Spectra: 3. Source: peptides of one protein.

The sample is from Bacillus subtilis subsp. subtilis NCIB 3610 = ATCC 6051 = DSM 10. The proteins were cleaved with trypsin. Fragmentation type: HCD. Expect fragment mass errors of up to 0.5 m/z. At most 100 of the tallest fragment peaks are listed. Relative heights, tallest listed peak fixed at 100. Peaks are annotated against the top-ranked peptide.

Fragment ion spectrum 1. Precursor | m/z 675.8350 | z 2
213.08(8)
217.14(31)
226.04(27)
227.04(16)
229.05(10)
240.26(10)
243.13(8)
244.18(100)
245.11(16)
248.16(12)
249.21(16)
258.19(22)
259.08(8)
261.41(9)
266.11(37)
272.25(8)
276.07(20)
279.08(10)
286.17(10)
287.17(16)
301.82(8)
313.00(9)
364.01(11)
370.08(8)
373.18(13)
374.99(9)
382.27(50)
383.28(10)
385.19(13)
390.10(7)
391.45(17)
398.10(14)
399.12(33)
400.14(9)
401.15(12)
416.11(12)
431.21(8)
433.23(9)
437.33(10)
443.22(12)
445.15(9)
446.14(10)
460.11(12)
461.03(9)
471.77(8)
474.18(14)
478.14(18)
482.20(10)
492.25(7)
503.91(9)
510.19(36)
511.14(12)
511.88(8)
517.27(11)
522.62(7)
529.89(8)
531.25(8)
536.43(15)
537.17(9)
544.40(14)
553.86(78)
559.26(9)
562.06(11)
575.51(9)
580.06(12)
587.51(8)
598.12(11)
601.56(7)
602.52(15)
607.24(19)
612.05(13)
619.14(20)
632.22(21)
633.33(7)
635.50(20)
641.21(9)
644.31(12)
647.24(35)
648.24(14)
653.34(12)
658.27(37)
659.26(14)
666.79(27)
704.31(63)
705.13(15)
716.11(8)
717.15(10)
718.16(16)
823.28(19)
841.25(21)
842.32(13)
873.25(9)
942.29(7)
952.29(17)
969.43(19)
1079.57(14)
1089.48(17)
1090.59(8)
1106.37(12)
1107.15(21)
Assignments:
y2+ +PK	244.18
y4+ +SF	478.14
y5+ +E	607.24
y6+ +P	704.31
y8+ +QH	969.43
y9++ +H	553.86
b2+ +MI	245.11
b3+ +H	382.27
b4+ +Q	510.19
b5+ +H	647.24
b7+ +PE	873.25
y3-H2O+	373.18
b4-H2O+	492.25
b8-H2O+	942.29
a2+	217.14
a4+	482.20
b9-H2O+ or y9-NH3+	1089.48
precursor-H2O++	666.79
b3+ M+1	383.28
b4+ M+1	511.14
b5+ M+1	648.24
y6+ M+1	705.13
Suggested sequence: MIHQHPESFPK
Est. probability: 0.99

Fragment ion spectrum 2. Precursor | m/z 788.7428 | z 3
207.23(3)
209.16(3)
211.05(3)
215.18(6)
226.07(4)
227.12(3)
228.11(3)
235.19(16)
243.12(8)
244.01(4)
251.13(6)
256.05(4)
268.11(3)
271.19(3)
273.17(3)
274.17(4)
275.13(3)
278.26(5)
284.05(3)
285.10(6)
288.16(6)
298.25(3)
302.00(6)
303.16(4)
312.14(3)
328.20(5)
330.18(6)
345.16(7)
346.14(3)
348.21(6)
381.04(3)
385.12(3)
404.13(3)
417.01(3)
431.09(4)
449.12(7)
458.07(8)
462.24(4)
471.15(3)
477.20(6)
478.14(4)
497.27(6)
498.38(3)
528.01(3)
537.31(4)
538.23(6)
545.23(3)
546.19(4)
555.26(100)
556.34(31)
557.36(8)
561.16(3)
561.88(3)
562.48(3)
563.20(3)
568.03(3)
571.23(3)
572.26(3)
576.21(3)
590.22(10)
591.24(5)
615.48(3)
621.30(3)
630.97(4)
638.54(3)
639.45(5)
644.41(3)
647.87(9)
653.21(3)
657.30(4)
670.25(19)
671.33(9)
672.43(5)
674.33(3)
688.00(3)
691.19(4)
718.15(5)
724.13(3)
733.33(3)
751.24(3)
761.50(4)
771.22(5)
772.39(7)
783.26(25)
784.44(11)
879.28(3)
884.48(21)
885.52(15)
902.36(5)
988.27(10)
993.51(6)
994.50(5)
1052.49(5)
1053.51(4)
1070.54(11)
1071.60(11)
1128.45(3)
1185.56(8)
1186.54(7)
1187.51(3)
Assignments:
y2+ +LR	288.16
y3+ +G	345.16
y5+ +PI	555.26
y6+ +D	670.25
y8+ +TI	884.48
y9+ +W	1070.54
y10+ +D	1185.56
b2+ +KN	243.12
b4+ +PH	477.20
b9+	993.51
b11++ +WD	647.87
y5-H2O+	537.31
b2-NH3+	226.07
b5-H2O+	572.26
a3+	312.14
b5+ or b10++	590.22
y5+ M+1	556.34
y6+ M+1	671.33
y8+ M+1	885.52
y10+ M+1	1186.54
Suggested sequence: KNPHLTTSNWDWTIDPIGLR
Est. probability: 0.99

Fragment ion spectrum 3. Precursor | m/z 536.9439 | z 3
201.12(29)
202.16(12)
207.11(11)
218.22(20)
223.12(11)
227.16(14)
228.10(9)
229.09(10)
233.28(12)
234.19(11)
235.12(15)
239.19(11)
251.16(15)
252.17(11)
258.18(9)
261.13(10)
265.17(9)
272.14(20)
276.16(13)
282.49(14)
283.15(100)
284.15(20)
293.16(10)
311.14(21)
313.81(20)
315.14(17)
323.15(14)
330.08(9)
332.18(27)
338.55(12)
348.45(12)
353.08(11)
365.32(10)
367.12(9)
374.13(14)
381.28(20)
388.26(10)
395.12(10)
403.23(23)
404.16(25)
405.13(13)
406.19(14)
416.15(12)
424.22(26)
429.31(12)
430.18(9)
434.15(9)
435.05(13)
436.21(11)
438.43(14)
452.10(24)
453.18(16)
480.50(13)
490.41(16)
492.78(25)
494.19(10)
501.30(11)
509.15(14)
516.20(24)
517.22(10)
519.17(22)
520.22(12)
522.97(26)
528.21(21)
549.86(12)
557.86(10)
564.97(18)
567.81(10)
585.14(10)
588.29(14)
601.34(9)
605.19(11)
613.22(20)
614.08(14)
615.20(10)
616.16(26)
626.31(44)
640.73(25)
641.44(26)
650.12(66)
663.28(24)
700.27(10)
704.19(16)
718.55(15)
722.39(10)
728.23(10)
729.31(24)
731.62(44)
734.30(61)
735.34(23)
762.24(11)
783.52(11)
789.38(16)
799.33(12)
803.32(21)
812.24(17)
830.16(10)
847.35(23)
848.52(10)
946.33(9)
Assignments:
y3+ +NAK	332.18
y4+ +A	403.23
y5+ +L	516.20
y6+ +F	663.28
y7+ +A	734.30
y8+ +I	847.35
y8++	424.22
y9++ +H	492.78
y10++ +N	549.86
y12++ +EA	650.12
b2+ +FY	311.14
b6+	762.24
b8+ +IA	946.33
a2+	283.15
y13++ or b13++	731.62
y5+ M+1	517.22
y7+ M+1	735.34
y8+ M+1	848.52
Suggested sequence: FYEANHIAFLANAK
Est. probability: 0.99

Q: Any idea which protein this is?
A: Aryl-phospho-beta-D-glucosidase BglC (bglC, P42403).

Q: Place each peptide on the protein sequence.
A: MIHQHPESFPK (1-11), FYEANHIAFLANAK (194-207), KNPHLTTSNWDWTIDPIGLR (341-360).

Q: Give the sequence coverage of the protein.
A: Covered: 45 of 477 residues = 9%.